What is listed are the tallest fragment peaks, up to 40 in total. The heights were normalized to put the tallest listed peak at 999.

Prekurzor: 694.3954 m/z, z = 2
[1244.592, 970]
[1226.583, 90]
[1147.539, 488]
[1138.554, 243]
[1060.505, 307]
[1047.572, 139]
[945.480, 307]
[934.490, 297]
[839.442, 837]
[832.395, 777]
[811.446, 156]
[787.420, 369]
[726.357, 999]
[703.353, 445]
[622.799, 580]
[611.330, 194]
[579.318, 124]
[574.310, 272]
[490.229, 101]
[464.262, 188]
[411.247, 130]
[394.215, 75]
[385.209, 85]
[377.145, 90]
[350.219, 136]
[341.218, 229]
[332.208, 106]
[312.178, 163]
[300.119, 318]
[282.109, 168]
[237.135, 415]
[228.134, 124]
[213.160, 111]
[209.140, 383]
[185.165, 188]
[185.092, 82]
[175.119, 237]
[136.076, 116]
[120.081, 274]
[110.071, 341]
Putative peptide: LVQIFPEDVSLK
Estimated confidence: fairly high
Alternatives: none in contention
PTMs: none
Chemical formula: C65H106N14O19
Precursor error: +0.3 ppm
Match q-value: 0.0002
Neutral mass: 1386.776 Da
Stretches of unproven order: L1-V2, P6-K12
Fragment ions:
| m/z | ion |
|---|---|
| 787.42 | y7+ |
| 394.22 | y7++ |
| 934.49 | y8+ |
| 1047.57 | y9+ |
| 213.16 | b2+ |
| 341.22 | b3+ |
| 385.21 | y7-H2O++ |
| 579.32 | y10-H2O++ |
| 185.17 | a2+ |
| 120.08 | immonium F |
Probably mixed in: HVINFDLPSDIEEYVHR, charge 3, m/z 695.01; its peaks: y1+ 175.12, b2+ 237.14, y2+ 312.18, b3+ 350.22, y3+ 411.25, b4+ 464.26, y4+ 574.31, b5+ 611.33, y5+ 703.35, b6+ 726.36, y6+ 832.40, b7+ 839.44, y7+ 945.48, y8+ 1060.51, b10+ 1138.55, y9+ 1147.54, y10+ 1244.59

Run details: The sample was sourced from Scophthalmus maximus. Recorded for this sample: material: liver lipid droplets; time: 48 hours post-injection; treatment: PBS injection (control). Digested with trypsin. Run on Q Exactive HF, fragmented with HCD.